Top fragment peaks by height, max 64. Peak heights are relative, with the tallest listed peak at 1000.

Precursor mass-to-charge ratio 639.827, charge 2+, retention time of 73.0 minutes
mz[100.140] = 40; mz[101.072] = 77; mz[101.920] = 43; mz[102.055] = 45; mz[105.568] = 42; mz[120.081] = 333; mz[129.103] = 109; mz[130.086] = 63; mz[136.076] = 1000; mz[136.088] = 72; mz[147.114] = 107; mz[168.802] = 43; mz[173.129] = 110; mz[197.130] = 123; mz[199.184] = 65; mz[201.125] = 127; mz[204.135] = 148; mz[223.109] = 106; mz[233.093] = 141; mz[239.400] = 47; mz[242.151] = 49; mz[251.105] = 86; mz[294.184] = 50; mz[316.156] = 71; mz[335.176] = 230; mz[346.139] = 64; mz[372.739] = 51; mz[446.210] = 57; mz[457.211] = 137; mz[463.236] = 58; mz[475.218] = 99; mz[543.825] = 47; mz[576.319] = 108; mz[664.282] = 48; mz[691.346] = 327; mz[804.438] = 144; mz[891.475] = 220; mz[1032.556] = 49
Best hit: (pyro)-QIYSLDLQMGK
Confidence: very strong
Calculated monoisotopic mass: 1277.6326 Da | Share of listed intensity explained: 77% | Cleavages seen: 8 of 10 | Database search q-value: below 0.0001 | Organism: Saccharomyces cerevisiae | Precursor neutral mass: 1277.639 Da | Order not fixed by the main ion series: Q1-Y3
Peaks accounted for:
| m/z | ion |
|---|---|
| 147.114 | y1 +K |
| 204.135 | y2 +G |
| 335.176 | y3 +M |
| 463.236 | y4 +Q |
| 576.319 | y5 +L |
| 691.346 | y6 +D |
| 804.438 | y7 +L |
| 891.475 | y8 +S |
| 475.218 | b4 |
| 129.103 | y1-H2O |
| 130.086 | y1-NH3 |
| 446.210 | y4-NH3 |
| 457.211 | b4-H2O |
| 197.130 | a2 |
| 173.129 | internal SL-CO |
| 201.125 | internal SL |
| 223.109 | internal YS-CO |
| 233.093 | internal YS-H2O |
| 242.151 | internal LQ |
| 251.105 | internal YS |
| 101.072 | imm Q |
| 136.076 | imm Y |

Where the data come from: organism=Saccharomyces cerevisiae. The sample: material: mitochondria; genotype: wild type; method: Orbitrap Exploris 480, DDA positive mode. The proteins had been digested by trypsin. Tandem mass spectra were obtained by HCD.